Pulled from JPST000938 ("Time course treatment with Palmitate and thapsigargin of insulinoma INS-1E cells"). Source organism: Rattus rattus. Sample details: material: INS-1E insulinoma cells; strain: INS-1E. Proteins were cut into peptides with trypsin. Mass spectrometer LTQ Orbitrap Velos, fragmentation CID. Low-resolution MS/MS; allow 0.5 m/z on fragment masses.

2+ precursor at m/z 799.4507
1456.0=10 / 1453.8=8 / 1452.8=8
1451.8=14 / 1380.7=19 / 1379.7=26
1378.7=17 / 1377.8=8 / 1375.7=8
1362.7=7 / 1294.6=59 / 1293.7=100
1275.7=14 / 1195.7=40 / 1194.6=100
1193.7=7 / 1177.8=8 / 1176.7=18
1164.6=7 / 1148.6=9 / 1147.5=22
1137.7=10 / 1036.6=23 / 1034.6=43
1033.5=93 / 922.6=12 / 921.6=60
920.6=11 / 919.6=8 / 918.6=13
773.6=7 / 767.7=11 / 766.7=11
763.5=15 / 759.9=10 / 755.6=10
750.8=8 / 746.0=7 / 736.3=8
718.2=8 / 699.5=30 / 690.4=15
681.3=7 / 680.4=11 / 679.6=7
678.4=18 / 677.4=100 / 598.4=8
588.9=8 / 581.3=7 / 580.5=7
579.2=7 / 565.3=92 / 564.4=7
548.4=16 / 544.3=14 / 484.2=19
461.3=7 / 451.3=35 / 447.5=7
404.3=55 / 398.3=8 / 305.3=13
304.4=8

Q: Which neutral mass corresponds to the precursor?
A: Take the m/z, subtract 1.00728, multiply what remains by 2, and you get 1596.887 Da.

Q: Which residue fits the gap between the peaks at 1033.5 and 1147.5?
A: A residue mass of 114.0, that of asparagine (N), matches the observed gap of 114.0.

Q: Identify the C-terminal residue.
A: Lysine (K).

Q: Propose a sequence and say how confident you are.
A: (+304.21)-VGTDIQDNK(+304.21) 99%

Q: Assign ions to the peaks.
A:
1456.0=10 n/a / 1453.8=8 n/a / 1452.8=8 n/a
1451.8=14 n/a / 1380.7=19 n/a / 1379.7=26 n/a
1378.7=17 n/a / 1377.8=8 n/a / 1375.7=8 n/a
1362.7=7 n/a / 1294.6=59 n/a / 1293.7=100 n/a
1275.7=14 n/a / 1195.7=40 y8 13C / 1194.6=100 y8
1193.7=7 n/a / 1177.8=8 y8-H2O 13C / 1176.7=18 y8-H2O
1164.6=7 n/a / 1148.6=9 b8 13C / 1147.5=22 b8
1137.7=10 y7 / 1036.6=23 y6 / 1034.6=43 b7 13C
1033.5=93 b7 / 922.6=12 y5 13C / 921.6=60 y5
920.6=11 n/a / 919.6=8 b6 13C / 918.6=13 b6
773.6=7 n/a / 767.7=11 n/a / 766.7=11 n/a
763.5=15 n/a / 759.9=10 n/a / 755.6=10 n/a
750.8=8 n/a / 746.0=7 n/a / 736.3=8 n/a
718.2=8 n/a / 699.5=30 n/a / 690.4=15 n/a
681.3=7 n/a / 680.4=11 y3 / 679.6=7 n/a
678.4=18 b4 13C / 677.4=100 b4 / 598.4=8 n/a
588.9=8 y8-H2O++ / 581.3=7 n/a / 580.5=7 n/a
579.2=7 n/a / 565.3=92 y2 / 564.4=7 n/a
548.4=16 y2-NH3 / 544.3=14 b3-H2O / 484.2=19 n/a
461.3=7 b2 / 451.3=35 y1 / 447.5=7 n/a
404.3=55 b1 / 398.3=8 n/a / 305.3=13 n/a
304.4=8 n/a

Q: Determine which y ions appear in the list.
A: y1, y2, y3, y5, y6, y7 and y8.

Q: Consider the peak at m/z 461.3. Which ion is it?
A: Ion b2 is the peak at m/z 461.3: the first 2 residues (VG), charge 1+.

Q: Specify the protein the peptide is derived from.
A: Farnesyl pyrophosphate synthase (Fdps, P05369, Rattus norvegicus), residues 258 to 266 (not unique: other genes encoding it, 1).

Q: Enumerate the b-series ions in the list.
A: b1, b2, b4, b6, b7 and b8.